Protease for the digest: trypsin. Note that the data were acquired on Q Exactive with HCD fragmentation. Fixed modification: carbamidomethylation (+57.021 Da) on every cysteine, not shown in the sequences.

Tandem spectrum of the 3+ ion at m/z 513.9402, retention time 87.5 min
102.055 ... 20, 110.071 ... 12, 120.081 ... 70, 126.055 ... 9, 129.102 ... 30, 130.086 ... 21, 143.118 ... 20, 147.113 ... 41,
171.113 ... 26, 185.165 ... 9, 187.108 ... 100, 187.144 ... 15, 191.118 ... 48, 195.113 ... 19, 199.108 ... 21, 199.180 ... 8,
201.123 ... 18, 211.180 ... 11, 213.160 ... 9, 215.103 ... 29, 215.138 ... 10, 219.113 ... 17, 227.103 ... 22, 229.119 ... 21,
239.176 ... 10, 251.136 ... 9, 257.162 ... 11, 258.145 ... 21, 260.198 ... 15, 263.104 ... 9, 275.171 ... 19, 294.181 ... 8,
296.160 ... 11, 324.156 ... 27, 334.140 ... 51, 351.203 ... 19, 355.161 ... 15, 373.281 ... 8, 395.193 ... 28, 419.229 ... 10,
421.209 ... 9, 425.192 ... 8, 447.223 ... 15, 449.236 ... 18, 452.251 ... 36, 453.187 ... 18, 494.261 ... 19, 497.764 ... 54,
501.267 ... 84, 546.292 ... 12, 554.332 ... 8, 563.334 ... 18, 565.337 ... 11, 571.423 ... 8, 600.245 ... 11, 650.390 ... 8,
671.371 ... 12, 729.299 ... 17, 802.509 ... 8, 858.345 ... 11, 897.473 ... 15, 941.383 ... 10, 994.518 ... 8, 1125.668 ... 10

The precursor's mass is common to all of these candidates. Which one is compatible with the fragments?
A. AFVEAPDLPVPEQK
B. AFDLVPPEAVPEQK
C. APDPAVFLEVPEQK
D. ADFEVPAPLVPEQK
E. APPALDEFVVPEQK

Option B, AFDLVPPEAVPEQK. Per candidate, the matched b and y ions number 6 for A, 13 for B, 4 for C, 5 for D and 4 for E.

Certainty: almost certain, 99%
Peaks accounted for:
| m/z | ion |
|---|---|
| 102.055 | Imm-E |
| 120.081 | Imm-F |
| 129.102 | y1-H2O |
| 130.086 | y1-NH3 |
| 147.113 | y1 |
| 191.118 | a2 |
| 219.113 | b2 |
| 251.136 | y4(2+) |
| 257.162 | y2-H2O |
| 258.145 | y2-NH3 |
| 275.171 | y2 |
| 294.181 | internal-VPP |
| 324.156 | internal-PPE |
| 334.140 | b3 |
| 355.161 | internal-PEQ |
| 395.193 | internal-PPEA |
| 419.229 | a4 |
| 447.223 | b4 |
| 449.236 | y8(2+) |
| 494.261 | internal-PPEAV |
| 497.764 | y9(2+) |
| 501.267 | y4 |
| 546.292 | b5 |
| 671.371 | y6 |
| 897.473 | y8 |
| 994.518 | y9 |